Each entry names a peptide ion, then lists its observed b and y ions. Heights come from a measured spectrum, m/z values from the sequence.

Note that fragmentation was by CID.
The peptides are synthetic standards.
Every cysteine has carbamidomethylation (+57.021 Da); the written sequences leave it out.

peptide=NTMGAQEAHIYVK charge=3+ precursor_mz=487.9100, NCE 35
216.098(9.0) b2
330.197(3.0) y5^2+
347.138(2.0) b3
365.716(5.0) y6^2+
409.245(1.0) y3
430.237(1.0) y7^2+
470.701(2.0) b9^2+
522.329(2.0) y4
529.785(4.0) y9^2+
558.296(66.0) y10^2+
623.816(100.0) y11^2+
658.309(1.0) b12^2+
659.388(3.0) y5
674.340(5.0) y12^2+

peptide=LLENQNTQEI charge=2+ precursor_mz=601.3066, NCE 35
227.175(18.4) b2
261.145(29.0) y2
356.218(39.5) b3
389.203(29.0) y3
470.261(50.0) b4
490.251(55.3) y4
712.362(71.1) b6
732.352(13.2) y6
813.410(34.2) b7
846.395(44.8) y7
941.469(100.0) b8
1070.511(94.8) b9

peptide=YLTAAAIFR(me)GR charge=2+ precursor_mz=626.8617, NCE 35
175.119(1.0) y1
232.140(20.0) y2
277.155(48.0) b2
331.708(21.0) y5^2+
367.227(23.0) y6^2+
378.202(28.0) b3
402.257(50.0) y3
438.264(36.0) y8^2+
449.239(10.0) b4
488.788(100.0) y9^2+
511.295(18.0) b9^2+
520.277(30.0) b5
539.806(18.0) b10^2+
545.330(51.0) y10^2+
549.326(57.0) y4
591.314(50.0) b6
662.410(74.0) y5
704.398(13.0) b7
733.447(49.0) y6
804.484(36.0) y7
851.466(7.0) b8
875.521(29.0) y8
976.569(42.0) y9
1021.583(24.0) b9
1078.604(30.0) b10
1089.653(2.0) y10

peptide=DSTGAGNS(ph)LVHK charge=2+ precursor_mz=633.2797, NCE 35
284.172(13.0) y2
304.114(1.0) b3
361.135(3.0) b4
383.240(8.0) y3
417.697(2.0) y7^2+
432.173(10.0) b5
453.216(7.0) y8^2+
481.726(25.0) y9^2+
489.194(3.0) b6
496.324(7.0) y4
532.250(44.0) y10^2+
575.766(100.0) y11^2+
603.237(5.0) b7
663.323(6.0) y5
777.365(5.0) y6
834.387(32.0) y7
905.424(8.0) y8
962.445(14.0) y9
982.388(4.0) b10
1063.493(3.0) y10
1119.447(12.0) b11

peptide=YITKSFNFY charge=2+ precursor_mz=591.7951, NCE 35
182.081(12.0) y1
277.155(29.0) b2
329.150(16.0) y2
378.202(8.0) b3
427.724(1.0) b7^2+
443.193(5.0) y3
501.258(20.0) b8^2+
506.297(6.0) b4
510.263(2.0) y8^2+
677.293(4.0) y5
740.398(9.0) b6
805.388(8.0) y6
854.441(23.0) b7
906.436(100.0) y7
1001.509(41.0) b8
1019.520(3.0) y8

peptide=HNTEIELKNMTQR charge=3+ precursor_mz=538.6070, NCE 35
175.119(4.0) y1
252.109(12.0) b2
268.136(1.0) y4^2+
303.178(3.0) y2
325.158(2.0) y5^2+
353.157(2.0) b3
362.667(2.0) b6^2+
389.205(13.0) y6^2+
404.225(18.0) y3
419.209(2.0) b7^2+
445.747(60.0) y7^2+
482.199(20.0) b4
483.256(8.0) b8^2+
510.269(9.0) y8^2+
535.266(4.0) y4
566.811(27.0) y9^2+
595.283(9.0) b5
605.798(3.0) b10^2+
631.332(5.0) y10^2+
649.309(100.0) y5
656.322(3.0) b11^2+
681.856(48.0) y11^2+
720.351(3.0) b12^2+
724.326(54.0) b6
738.877(100.0) y12^2+
777.404(15.0) y6
837.410(34.0) b7
890.488(7.0) y7
965.505(5.0) b8
1019.530(2.0) y8

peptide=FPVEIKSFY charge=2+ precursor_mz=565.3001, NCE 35
182.081(4.0) y1
245.128(13.0) b2
329.150(4.0) y2
344.197(6.0) b3
401.229(2.0) b7^2+
443.239(6.0) y7^2+
473.239(10.0) b4
474.763(14.0) b8^2+
491.766(100.0) y8^2+
544.277(11.0) y4
586.324(8.0) b5
657.361(21.0) y5
714.419(8.0) b6
786.403(32.0) y6
801.451(4.0) b7
885.472(39.0) y7
948.519(9.0) b8
982.524(6.0) y8

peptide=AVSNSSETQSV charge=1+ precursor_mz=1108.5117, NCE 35
434.225(3.0) y4
459.220(2.0) b5
546.252(5.0) b6
563.267(3.0) y5
650.299(7.0) y6
675.294(21.0) b7
737.331(11.0) y7
776.342(30.0) b8
851.374(18.0) y8
904.401(100.0) b9
938.406(57.0) y9
991.433(88.0) b10
1037.475(3.0) y10